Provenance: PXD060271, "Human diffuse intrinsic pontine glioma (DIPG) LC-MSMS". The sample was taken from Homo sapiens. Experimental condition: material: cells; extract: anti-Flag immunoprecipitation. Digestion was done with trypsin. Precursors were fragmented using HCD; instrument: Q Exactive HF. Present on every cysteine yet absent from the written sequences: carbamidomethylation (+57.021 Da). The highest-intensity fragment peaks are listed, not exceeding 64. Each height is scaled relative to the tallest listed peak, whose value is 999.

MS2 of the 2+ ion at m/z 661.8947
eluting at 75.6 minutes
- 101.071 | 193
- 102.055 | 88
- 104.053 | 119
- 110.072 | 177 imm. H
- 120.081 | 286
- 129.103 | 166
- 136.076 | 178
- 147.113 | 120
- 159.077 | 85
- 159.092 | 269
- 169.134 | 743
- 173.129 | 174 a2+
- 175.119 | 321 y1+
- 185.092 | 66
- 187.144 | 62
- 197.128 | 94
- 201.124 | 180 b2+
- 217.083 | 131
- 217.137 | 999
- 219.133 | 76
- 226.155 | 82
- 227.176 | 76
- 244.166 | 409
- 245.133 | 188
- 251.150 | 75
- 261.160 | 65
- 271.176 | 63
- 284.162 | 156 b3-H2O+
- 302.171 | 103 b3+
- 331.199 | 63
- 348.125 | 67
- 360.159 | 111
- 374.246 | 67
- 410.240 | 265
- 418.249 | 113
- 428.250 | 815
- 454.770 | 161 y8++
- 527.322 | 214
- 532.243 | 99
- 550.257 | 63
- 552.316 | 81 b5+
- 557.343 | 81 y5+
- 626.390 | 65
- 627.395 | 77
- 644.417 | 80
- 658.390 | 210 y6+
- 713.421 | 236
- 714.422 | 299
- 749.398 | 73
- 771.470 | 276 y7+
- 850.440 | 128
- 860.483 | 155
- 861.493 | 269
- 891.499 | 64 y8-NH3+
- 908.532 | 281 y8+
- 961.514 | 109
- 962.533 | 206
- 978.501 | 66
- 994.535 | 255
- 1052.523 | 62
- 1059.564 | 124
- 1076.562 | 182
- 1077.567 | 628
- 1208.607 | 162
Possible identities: {"SLTIHLTSPVVR": "secure"}
Modifications: none; Monoisotopic mass: 1321.7718 Da; Matched intensity: 19%; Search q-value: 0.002; Protein: Interleukin enhancer-binding factor 3 (ILF3, Q12906); Location: 166-177; Peptide ends: one end was not made by the enzyme; Order not fixed by the main ion series: S1-L2, S8-V11